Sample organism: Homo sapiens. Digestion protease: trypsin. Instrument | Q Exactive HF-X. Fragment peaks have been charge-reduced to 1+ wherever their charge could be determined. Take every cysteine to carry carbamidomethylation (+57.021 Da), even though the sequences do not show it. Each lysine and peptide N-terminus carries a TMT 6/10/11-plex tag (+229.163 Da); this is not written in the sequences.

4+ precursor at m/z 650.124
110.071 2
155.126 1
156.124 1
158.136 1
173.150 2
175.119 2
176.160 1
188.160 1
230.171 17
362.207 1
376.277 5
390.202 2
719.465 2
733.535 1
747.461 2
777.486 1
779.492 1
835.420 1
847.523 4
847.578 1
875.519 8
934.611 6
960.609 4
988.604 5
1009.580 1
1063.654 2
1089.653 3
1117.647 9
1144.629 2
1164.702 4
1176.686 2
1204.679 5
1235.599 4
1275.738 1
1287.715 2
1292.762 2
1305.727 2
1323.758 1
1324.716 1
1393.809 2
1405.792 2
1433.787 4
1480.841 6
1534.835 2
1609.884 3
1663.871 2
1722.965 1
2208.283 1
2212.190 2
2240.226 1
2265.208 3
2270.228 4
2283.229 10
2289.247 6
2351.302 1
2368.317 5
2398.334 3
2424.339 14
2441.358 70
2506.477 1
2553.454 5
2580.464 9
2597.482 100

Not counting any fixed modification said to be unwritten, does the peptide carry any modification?
No, none.

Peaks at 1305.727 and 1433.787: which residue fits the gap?
Gap: 128.060 | Match: glutamine (Q) | Residue mass: 128.059

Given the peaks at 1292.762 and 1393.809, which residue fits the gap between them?
A residue mass of 101.048, that of threonine (T), matches the observed gap of 101.047.

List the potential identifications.
CKQLESTQTESNKK
Match probability: 99%
Next best: nothing close

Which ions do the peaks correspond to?
230.171	cleaved tag
362.207	a1
376.277	y1
390.202	b1
719.465	a2
733.535	y2
747.461	b2
847.523	a3
847.578	y3
875.519	b3
934.611	y4
960.609	a4
988.604	b4
1063.654	y5
1089.653	a5
1117.647	b5
1164.702	y6
1176.686	a6
1204.679	b6
1275.738	y7-NH3
1287.715	b7-H2O
1292.762	y7
1305.727	b7
1393.809	y8
1405.792	a8
1433.787	b8
1480.841	y9
1534.835	b9
1609.884	y10
1663.871	b10
1722.965	y11
2208.283	y13
2597.482	precursor

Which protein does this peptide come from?
Kinesin-1 heavy chain (KIF5B, P33176), residues 608 to 621.

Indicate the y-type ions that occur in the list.
y1, y2, y3, y4, y5, y6, y7, y8, y9, y10, y11 and y13.

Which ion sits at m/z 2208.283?
For m/z 2208.283, the assignment is y13: the last 13 residues (KQLESTQTESNKK), charge 1+.

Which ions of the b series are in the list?
b1, b2, b3, b4, b5, b6, b7, b8, b9 and b10.